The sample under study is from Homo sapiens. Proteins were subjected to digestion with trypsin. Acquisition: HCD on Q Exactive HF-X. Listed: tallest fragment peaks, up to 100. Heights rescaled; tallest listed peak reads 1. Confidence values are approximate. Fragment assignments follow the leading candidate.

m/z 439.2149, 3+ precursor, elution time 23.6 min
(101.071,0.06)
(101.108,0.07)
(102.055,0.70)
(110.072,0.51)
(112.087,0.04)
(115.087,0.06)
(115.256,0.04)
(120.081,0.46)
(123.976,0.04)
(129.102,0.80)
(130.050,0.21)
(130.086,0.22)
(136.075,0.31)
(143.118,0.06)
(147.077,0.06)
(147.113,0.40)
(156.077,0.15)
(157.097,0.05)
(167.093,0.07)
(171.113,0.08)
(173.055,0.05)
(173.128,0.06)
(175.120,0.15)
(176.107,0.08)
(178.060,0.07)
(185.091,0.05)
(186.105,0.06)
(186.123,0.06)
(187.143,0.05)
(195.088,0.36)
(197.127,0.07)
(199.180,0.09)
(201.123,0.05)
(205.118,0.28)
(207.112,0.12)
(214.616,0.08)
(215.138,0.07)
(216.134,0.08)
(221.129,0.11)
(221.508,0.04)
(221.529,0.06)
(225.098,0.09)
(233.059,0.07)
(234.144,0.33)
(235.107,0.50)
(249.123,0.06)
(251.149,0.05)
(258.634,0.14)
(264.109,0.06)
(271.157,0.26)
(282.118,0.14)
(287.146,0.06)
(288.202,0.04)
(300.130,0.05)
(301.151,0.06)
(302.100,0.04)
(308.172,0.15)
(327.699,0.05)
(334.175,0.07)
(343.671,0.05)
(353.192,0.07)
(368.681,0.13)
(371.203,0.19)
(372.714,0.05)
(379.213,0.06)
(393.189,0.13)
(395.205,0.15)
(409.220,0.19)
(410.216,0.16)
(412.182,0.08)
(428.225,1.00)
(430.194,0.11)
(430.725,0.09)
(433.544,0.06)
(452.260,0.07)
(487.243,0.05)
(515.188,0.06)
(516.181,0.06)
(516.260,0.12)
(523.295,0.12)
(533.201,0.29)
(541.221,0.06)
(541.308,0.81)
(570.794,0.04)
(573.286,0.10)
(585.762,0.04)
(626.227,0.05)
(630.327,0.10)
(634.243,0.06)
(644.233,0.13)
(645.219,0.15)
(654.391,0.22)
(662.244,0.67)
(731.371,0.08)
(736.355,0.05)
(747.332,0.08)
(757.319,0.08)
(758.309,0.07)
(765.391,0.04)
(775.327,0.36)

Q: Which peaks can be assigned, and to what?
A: y1 147.113, y2 234.144, y3 371.203, y3 2+ 186.105, y4 428.225, y4 2+ 214.616, y5 541.308, y5 2+ 271.157, y6 654.391, y6 2+ 327.699, b2 186.123, b3 301.151, b4 430.194, b5 533.201, b6 662.244, b7 775.327, y1-H2O 129.102, y1-NH3 130.086, y2-H2O 216.134, y3-H2O 353.192, y4-H2O 410.216, y5-H2O 523.295, y11-NH3 2+ 585.762, b4-H2O 412.182, b5-H2O 515.188, b6-H2O 644.233, b6-NH3 645.219, b7-H2O 757.319, a1 101.108, a7 747.332, prec-NH3 3+ 433.544, int(LG-CO) 143.118, int(GH-CO) 167.093, int(LG) 171.113, int(GD) 173.055, int(GH) 195.088, int(HS) 225.098, int(EC) 233.059, int(GHS-H2O) 264.109, int(GHS) 282.118, int(GDE) 302.100, int(LGH) 308.172, int(LGHS) 395.205, Imm-E 102.055, Imm-H 110.072

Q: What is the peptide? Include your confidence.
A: KGDECELLGHSK - 0.99

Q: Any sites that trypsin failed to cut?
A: The missed-cleavage count is 1, with no cut after K1.